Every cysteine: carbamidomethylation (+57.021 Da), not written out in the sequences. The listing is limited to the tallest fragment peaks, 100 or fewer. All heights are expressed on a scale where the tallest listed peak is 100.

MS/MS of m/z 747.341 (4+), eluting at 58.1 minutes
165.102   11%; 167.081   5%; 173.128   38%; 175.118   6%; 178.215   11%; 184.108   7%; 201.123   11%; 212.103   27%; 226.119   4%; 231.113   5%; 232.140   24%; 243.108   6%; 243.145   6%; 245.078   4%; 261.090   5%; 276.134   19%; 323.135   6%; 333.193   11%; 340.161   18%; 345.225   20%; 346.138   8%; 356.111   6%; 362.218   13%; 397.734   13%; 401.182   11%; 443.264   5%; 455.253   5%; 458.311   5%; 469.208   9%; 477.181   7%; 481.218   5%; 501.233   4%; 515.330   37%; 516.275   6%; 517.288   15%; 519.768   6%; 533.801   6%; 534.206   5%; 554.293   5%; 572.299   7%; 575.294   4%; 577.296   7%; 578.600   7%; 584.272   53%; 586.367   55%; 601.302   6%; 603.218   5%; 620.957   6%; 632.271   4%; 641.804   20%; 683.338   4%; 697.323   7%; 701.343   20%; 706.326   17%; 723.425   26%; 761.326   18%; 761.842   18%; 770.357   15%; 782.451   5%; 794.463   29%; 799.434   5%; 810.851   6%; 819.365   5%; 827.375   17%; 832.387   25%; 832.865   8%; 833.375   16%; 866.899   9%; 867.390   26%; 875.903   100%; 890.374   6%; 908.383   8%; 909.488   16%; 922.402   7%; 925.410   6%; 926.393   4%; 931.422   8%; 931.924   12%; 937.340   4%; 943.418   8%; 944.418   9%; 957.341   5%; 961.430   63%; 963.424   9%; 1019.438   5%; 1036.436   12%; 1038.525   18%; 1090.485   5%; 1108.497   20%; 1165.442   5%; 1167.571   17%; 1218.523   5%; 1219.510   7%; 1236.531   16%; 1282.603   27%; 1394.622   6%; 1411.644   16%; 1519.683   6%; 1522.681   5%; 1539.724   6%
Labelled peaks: 173.128 [a2] | 175.118 [y1] | 184.108 [PN-CO internal] | 201.123 [b2] | 212.103 [PN internal] | 226.119 [QP internal] | 232.140 [y2] | 243.108 [NQ internal] | 243.145 [NK internal] | 245.078 [ED internal] | 261.090 [EM internal] | 276.134 [FQ internal] | 340.161 [QPN internal] | 345.225 [y3] | 362.218 [y7²⁺] | 397.734 [y8²⁺] | 443.264 [b4] | 455.253 [y9²⁺] | 458.311 [y4] | 469.208 [PNQE internal] | 481.218 [b8²⁺] | 501.233 [NKEE internal] | 515.330 [y5] | 519.768 [y10²⁺] | 554.293 [b5-H2O] | 572.299 [b5] | 575.294 [y11-H2O²⁺] | 584.272 [y16³⁺] | 586.367 [y6] | 641.804 [y12²⁺] | 683.338 [b6-H2O] | 697.323 [y13-H2O²⁺] | 701.343 [b6] | 706.326 [y13²⁺] | 723.425 [y7] | 761.842 [y14-NH3²⁺] | 770.357 [y14²⁺] | 794.463 [y8] | 827.375 [y15²⁺] | 832.387 [b7] | 866.899 [y16-H2O²⁺] | 867.390 [y16-NH3²⁺] | 875.903 [y16²⁺] | 909.488 [y9] | 931.422 [y17-NH3²⁺] | 931.924 [y17-NH3²⁺ M+1] | 943.418 [b8-H2O] | 944.418 [b8-H2O M+1] | 961.430 [b8] | 1038.525 [y10] | 1090.485 [b9-H2O] | 1108.497 [b9] | 1167.571 [y11] | 1236.531 [b21²⁺] | 1282.603 [y12] | 1394.622 [y13-NH3] | 1411.644 [y13] | 1522.681 [y14-NH3]
Assignment: SLNKEEMEFQPNQEDEEDAHAGIIGR
Reliability: 0.99
Mods: none
Intensity explained: 77%
Cleavages seen: 23 of 25
Taxon: Homo sapiens
Observed mass: 2985.335 Da
Residues the ladder does not order: S1-L2, N3-K4

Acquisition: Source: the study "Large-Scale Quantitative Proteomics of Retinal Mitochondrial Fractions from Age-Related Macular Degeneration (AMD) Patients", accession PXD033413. The sample was prepared from Homo sapiens. Recorded for this sample: material: retinal pigment epithelium, organelle-enriched fraction; clinical group: early AMD (Minnesota Grading System stage 2). Cleaved with trypsin. The instrument in this experiment was Orbitrap Fusion Lumos.